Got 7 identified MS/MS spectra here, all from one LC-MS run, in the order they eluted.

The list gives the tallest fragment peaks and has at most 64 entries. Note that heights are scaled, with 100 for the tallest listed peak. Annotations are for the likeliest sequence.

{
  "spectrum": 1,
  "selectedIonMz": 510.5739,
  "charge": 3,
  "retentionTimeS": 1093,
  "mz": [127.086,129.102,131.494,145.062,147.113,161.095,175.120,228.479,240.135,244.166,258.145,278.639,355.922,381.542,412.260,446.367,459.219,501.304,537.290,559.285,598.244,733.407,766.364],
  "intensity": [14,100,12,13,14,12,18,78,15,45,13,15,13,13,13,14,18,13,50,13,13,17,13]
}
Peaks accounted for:
y1 +K: 147.113
y2 +P: 244.166
y4 +PA: 412.260
y5 +M[+15.9949]: 559.285
b2 +GS: 145.062
b5 +EKG: 459.219
b6++ +P: 278.639
y1-H2O: 129.102
Call: GSEKGPPNGM[+15.9949]M[+15.9949]PAPK 99%
Chemical formula: C63H104N18O22S2
Bonds covered: 7 of 14
Measured neutral mass: 1528.700 Da
Order not shown by the fragments: G1-S2, E3-G5, P7-M10, P12-A13

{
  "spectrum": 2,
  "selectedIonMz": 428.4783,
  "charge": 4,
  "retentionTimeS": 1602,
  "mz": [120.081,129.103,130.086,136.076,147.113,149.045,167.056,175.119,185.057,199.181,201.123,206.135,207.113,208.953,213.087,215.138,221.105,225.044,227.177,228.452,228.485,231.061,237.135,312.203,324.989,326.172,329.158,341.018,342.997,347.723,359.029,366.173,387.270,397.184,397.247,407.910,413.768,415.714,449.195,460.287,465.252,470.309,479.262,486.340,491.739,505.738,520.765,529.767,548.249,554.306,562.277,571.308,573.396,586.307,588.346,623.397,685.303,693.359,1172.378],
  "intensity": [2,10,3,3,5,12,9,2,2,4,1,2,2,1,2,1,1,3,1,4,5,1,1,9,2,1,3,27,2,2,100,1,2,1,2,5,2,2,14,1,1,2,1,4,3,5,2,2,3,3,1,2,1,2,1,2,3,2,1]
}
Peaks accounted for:
y1 +K: 147.113
y4 +NAK: 460.287
y5 +Q: 588.346
b4: 548.249
b5 +H: 685.303
b7++ +PD: 449.195
b8++ +L: 505.738
b9++ +I: 562.277
y1-H2O: 129.103
y1-NH3: 130.086
imm F: 120.081
Call: FREDHPDLIQNAKK 90%
Chemical formula: C75H119N23O23
Bonds covered: 7 of 13
Measured neutral mass: 1709.884 Da
Order not shown by the fragments: F1-D4, P6-D7, N11-K13

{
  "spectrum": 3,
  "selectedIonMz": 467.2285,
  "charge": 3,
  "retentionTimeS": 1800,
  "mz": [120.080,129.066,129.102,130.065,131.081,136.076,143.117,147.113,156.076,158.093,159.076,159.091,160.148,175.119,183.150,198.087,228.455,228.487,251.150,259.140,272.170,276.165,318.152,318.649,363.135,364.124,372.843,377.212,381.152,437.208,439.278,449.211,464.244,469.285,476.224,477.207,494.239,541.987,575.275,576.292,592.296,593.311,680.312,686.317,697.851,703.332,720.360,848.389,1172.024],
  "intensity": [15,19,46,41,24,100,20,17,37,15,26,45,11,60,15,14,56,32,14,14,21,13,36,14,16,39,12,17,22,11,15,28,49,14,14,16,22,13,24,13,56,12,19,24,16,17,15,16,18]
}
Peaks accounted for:
y1 +R: 175.119
y2 +T: 276.165
y3 +T: 377.212
y4 +S: 464.244
y5 +Q: 592.296
y6 +Q: 720.360
b3 +QDH: 381.152
b4 +L: 494.239
b5 +W: 680.312
y1-NH3: 158.093
y2-NH3: 259.140
y5-NH3: 575.275
y6-NH3: 703.332
b3-H2O: 363.135
b3-NH3: 364.124
b4-H2O: 476.224
b4-NH3: 477.207
imm W: 159.091
Call: QDHLWQQSTTR 99%
Chemical formula: C59H90N20O20
Bonds covered: 8 of 10
Measured neutral mass: 1398.664 Da
Order not shown by the fragments: Q1-H3

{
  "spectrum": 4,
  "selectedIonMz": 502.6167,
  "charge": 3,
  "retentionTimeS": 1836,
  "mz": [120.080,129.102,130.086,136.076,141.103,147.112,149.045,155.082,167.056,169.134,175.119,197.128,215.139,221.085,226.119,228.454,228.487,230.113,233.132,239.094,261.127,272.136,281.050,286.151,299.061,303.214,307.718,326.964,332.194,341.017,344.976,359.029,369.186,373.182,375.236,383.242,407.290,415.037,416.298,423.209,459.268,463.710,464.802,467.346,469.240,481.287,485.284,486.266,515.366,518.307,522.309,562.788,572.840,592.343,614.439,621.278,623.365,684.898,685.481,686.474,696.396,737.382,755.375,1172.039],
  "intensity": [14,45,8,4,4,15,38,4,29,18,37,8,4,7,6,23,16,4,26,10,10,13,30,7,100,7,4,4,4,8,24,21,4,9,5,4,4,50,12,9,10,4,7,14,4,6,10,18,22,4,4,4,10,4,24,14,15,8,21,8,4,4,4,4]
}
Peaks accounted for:
y1 +R: 175.119
y2 +K: 303.214
y3 +L: 416.298
y4 +V: 515.366
y5 +V: 614.439
y5++: 307.718
y6 +A: 685.481
y7++ +K: 407.290
y8++ +D: 464.802
y9++ +D: 522.309
y10++ +T: 572.840
y11++ +T: 623.365
b2 +M[+15.9949]L: 261.127
b2-CH4SO: 197.128
a2: 233.132
precursor-CH4SO+++: 481.287
Call: M[+15.9949]LTTDDKAVVLKR 99%
Chemical formula: C64H116N18O21S
Bonds covered: 11 of 12
Measured neutral mass: 1504.828 Da
Order not shown by the fragments: M1-L2

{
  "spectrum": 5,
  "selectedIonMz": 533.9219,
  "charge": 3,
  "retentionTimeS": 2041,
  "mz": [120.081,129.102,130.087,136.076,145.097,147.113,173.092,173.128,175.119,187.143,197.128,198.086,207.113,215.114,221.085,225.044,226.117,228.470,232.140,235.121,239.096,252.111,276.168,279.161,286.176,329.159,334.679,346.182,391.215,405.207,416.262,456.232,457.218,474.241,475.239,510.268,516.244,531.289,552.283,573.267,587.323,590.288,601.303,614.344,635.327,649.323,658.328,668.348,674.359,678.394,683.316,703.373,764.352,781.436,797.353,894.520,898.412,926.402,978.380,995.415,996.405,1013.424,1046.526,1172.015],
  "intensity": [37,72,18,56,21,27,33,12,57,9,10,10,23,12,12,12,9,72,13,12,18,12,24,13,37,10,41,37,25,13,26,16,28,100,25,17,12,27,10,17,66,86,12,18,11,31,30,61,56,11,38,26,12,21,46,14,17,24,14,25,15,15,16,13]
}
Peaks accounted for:
y1 +R: 175.119
y2 +G: 232.140
y3 +N: 346.182
y4 +Q: 474.241
y5 +L: 587.323
y6 +S: 674.359
b3 +SFR: 391.215
b5 +YE: 683.316
b6 +N: 797.353
b7 +E: 926.402
b8 +S: 1013.424
y2-NH3: 215.114
y3-NH3: 329.159
y4-H2O: 456.232
y4-NH3: 457.218
b8-H2O: 995.415
b8-NH3: 996.405
a2: 207.113
imm F: 120.081
imm Y: 136.076
Call: SFRYENESLQNGR 99%
Chemical formula: C67H102N22O24
Bonds covered: 9 of 12
Measured neutral mass: 1598.744 Da
Order not shown by the fragments: S1-R3, Y4-E5
Apparently also in the isolation window: TALIHDGLAR (2+, m/z 533.80): b2 173.092, b3 286.176, y4 416.262, y5 531.289, y6 668.348, y7 781.436, y8 894.520

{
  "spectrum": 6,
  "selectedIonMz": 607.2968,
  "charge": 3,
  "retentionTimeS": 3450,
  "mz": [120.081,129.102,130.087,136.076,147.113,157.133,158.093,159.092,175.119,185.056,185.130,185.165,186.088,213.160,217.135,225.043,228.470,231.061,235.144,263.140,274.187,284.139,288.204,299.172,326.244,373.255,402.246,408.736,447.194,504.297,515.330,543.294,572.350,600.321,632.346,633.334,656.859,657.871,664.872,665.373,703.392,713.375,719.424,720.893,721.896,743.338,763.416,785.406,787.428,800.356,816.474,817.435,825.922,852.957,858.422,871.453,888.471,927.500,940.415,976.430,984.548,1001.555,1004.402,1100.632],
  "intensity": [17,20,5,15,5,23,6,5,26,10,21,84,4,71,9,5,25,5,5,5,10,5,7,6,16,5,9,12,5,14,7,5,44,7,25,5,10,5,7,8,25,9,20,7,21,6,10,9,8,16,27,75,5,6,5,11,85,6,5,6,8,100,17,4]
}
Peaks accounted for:
y1 +R: 175.119
y2 +V: 274.187
y3 +Q: 402.246
y4 +I: 515.330
y5 +G: 572.350
y6 +F: 719.424
y7 +P: 816.474
y7++: 408.736
y11++: 664.872
y12++ +N: 721.896
b2 +DD: 231.061
b8: 1004.402
y1-NH3: 158.093
y8-NH3: 927.500
y12-NH3++: 713.375
b8-CH4SO: 940.415
GIQ internal: 299.172
PFGIQ internal: 543.294
imm F: 120.081
y11++ 13C: 665.373
Call: DDM[+15.9949]NIRDQPFGIQVR 99%
Chemical formula: C76H122N24O26S
Bonds covered: 10 of 14
Measured neutral mass: 1818.869 Da
Order not shown by the fragments: I5-Q8
Apparently also in the isolation window: LVLGQMVQAVR (2+, m/z 607.36): b2 213.160, b3 326.244, y6 703.392, y8 888.471, y9 1001.555

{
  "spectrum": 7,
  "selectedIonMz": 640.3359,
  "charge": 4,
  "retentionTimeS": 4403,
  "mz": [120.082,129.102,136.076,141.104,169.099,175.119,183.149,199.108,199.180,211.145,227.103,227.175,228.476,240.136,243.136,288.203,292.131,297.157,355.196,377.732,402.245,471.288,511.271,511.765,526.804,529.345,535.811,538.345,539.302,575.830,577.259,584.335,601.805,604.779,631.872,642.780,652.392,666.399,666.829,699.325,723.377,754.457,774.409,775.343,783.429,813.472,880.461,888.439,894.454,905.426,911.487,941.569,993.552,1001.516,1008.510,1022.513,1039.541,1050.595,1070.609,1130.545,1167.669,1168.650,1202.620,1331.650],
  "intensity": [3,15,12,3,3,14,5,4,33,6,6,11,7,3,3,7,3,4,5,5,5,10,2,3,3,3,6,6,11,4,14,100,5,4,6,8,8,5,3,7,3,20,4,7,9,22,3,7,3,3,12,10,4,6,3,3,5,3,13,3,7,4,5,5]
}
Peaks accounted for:
y1 +R: 175.119
y2 +L: 288.203
y3 +N: 402.245
y4 +H: 539.302
y5 +L: 652.392
y6 +M: 783.429
y7 +Q: 911.487
y8 +Q: 1039.541
y9 +Y: 1202.620
y9++: 601.805
y10 +E: 1331.650
b2 +LI: 227.175
b9: 1001.516
y7-NH3: 894.454
y8-NH3: 1022.513
y8-NH3++: 511.765
a2: 199.180
imm Y: 136.076
Call: LILSSKDDEIIEYQQMLHNLR 99%
Chemical formula: C112H184N30O36S
Bonds covered: 12 of 20
Measured neutral mass: 2557.314 Da
Order not shown by the fragments: L3-E9

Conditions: Taxonomy: Homo sapiens. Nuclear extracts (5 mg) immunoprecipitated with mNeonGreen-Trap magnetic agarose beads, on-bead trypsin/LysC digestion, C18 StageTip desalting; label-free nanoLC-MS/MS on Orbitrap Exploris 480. The digestion used trypsin. Acquisition details: instrument Orbitrap Exploris 480, fragmentation HCD.